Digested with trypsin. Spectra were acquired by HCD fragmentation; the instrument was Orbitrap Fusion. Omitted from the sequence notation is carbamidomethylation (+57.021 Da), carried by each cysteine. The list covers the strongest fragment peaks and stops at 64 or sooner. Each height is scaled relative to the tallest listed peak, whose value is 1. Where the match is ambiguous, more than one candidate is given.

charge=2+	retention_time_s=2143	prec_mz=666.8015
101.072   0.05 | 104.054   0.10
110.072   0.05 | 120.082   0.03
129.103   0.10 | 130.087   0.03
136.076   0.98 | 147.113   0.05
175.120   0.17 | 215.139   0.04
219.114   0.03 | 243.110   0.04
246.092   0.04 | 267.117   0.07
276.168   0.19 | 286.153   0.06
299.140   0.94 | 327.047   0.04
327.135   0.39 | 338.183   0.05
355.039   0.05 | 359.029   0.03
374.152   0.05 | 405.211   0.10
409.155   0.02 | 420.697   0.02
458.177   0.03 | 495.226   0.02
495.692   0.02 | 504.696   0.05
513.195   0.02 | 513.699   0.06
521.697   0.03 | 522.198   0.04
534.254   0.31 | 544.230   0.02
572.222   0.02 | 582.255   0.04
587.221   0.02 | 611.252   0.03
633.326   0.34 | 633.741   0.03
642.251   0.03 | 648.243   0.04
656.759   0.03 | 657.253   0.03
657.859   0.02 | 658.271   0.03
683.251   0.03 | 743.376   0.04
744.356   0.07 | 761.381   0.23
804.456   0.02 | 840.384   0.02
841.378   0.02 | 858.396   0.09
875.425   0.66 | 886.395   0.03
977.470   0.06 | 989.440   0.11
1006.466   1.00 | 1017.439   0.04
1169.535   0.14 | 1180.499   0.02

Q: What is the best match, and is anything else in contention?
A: YYMNQVEETR - high

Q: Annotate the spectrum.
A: 101.072 (Q immonium), 104.054 (M immonium), 136.076 (Y immonium), 175.120 (y1), 243.110 (int. NQ), 246.092 (int. MN), 276.168 (y2), 299.140 (a2), 327.135 (b2), 374.152 (int. MNQ), 405.211 (y3), 409.155 (int. YMN), 458.177 (b3), 495.226 (y8-NH3 2+), 534.254 (y4), 572.222 (b4), 633.326 (y5), 683.251 (b5-NH3), 743.376 (y6-H2O), 744.356 (y6-NH3), 761.381 (y6), 858.396 (y7-NH3), 875.425 (y7), 989.440 (y8-NH3), 1006.466 (y8), 1169.535 (y9)

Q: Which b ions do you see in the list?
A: b2, b3 and b4.